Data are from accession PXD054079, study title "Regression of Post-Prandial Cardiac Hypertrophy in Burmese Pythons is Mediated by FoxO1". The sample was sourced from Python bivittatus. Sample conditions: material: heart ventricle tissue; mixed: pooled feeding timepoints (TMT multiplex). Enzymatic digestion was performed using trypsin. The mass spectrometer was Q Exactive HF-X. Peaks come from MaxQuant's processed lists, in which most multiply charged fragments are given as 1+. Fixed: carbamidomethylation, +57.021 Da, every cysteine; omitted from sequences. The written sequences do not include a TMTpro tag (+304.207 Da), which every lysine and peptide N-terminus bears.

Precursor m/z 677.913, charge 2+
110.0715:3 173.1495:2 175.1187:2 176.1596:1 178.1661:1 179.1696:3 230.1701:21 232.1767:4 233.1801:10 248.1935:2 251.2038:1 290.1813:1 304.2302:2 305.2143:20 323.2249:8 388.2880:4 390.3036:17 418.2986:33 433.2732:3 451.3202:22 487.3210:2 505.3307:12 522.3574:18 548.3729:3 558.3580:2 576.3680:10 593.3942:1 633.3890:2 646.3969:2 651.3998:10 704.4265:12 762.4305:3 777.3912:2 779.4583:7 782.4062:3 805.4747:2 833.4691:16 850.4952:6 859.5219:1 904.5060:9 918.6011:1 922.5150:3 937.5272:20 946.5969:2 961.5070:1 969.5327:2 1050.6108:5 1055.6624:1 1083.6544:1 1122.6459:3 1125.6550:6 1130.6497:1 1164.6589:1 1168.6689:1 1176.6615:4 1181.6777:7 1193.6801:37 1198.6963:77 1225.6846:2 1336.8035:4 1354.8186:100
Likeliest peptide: ISAQEAK
Conf.: very high
Molecular formula: C47[13C]14H105N11[15N]4O18
Theoretical neutral mass: 1353.8113 Da
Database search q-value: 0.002
Taxon: Python bivittatus
Residues whose order the peaks leave open: none
Peak labels: whole tag = 305.2143; a1+ = 390.3036; b1+ = 418.2986; y1+ = 451.3202; b2-H2O+ = 487.3210; b2+ = 505.3307; y2+ = 522.3574; a3+ = 548.3729; b3-H2O+ = 558.3580; b3+ = 576.3680; y3-H2O+ = 633.3890; y3+ = 651.3998; b4+ = 704.4265; y4-NH3+ = 762.4305; y4+ = 779.4583; a5+ = 805.4747; b5+ = 833.4691; y5+ = 850.4952; b6+ = 904.5060; y6+ = 937.5272; precursor+ = 1354.8186